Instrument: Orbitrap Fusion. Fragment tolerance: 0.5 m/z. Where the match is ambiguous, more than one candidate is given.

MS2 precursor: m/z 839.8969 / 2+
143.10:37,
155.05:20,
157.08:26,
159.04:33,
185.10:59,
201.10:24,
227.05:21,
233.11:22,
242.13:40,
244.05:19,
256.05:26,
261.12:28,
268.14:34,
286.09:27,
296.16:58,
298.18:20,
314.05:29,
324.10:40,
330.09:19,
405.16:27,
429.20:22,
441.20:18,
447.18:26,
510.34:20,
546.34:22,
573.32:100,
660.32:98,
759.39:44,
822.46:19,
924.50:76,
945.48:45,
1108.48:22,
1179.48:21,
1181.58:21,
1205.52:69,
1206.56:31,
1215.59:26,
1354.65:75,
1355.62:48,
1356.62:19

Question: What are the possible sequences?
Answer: AAEDSPYWVSPAYSK[Label:13C(6)15N(2)] (very strong)

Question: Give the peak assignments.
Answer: 143.10 b2, 155.05 y1, 159.04 imm W, 242.13 y2, 244.05 a3, 405.16 y3, 573.32 y5, 660.32 y6, 759.39 y7, 945.48 y8, 1108.48 y9, 1205.52 y10, 1206.56 y10 13C

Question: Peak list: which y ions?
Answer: y1, y2, y3, y5, y6, y7, y8, y9 and y10.